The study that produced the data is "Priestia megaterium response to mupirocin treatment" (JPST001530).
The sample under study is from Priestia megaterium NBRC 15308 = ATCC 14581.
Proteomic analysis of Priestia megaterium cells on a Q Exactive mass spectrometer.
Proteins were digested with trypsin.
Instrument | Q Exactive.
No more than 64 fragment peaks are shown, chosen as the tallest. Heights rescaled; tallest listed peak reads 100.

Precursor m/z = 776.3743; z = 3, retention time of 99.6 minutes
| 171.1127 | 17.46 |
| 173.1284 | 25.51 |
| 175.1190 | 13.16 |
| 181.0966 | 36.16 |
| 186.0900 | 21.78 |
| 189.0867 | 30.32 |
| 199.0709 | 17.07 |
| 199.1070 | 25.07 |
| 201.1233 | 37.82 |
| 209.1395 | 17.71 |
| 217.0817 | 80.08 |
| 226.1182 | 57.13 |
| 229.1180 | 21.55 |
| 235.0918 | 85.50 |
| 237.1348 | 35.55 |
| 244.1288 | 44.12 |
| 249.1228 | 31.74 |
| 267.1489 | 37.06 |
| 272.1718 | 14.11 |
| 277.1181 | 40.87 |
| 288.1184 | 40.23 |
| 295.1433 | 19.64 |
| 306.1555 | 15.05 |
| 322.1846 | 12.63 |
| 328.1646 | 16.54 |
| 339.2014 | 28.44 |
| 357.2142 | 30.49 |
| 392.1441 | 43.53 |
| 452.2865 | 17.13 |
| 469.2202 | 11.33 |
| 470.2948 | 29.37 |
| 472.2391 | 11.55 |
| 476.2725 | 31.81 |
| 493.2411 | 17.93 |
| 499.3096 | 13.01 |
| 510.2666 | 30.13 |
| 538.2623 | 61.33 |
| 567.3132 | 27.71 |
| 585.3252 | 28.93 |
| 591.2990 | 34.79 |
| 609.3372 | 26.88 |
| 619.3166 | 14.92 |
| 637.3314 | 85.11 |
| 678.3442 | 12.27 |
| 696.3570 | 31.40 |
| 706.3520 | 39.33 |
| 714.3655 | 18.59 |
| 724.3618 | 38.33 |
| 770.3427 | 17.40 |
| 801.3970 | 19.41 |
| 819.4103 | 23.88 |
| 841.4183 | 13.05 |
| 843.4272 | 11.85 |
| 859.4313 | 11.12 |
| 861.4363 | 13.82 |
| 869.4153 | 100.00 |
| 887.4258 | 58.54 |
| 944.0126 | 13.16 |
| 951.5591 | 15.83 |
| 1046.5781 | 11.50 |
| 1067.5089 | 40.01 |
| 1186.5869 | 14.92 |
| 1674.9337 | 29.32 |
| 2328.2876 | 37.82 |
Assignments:
235.09,y2 +SE
476.27,y4 +KL
591.30,y5 +D
819.41,y7 +DL
217.08,b2 +SE
288.12,b3 +A
538.26,b5 +IH
637.33,b6 +V
724.36,b7 +S
887.43,b8 +Y
801.40,y7-H2O
199.07,b2-H2O
619.32,b6-H2O
706.35,b7-H2O
869.42,b8-H2O
1067.51,b10-H2O
189.09,a2
510.27,a5
609.34,a6
859.43,a8
171.11,int. PT-CO
173.13,int. LS-CO
181.10,int. PT-H2O
199.11,int. PT
201.12,int. LS
209.14,int. HV-CO
229.12,int. DL
237.13,int. HV
244.13,int. DK
249.12,int. TF
267.15,int. FF-CO
277.12,int. FE
295.14,int. FF
322.18,int. AIH
357.21,int. LDK
392.14,int. FED
470.29,int. LDKL
472.24,int. DLDK
493.24,int. PTFF
Rank 1: SEAIHVSYPTFFEDLDKLSE
Probability: 99%
Molecular formula: C106H155N23O36; Monoisotopic mass: 2326.1005 Da; Explained intensity: 74%; Bond coverage: 10 of 19; From protein: 3-phosphoshikimate 1-carboxyvinyltransferase (aroA, A0A0B6AIK1); Protein's organism: Priestia megaterium; Observed mass: 2326.101 Da; Residues the ladder does not order: S1-E2, I4-H5, P9-E13, D14-L15, K17-L18, S19-E20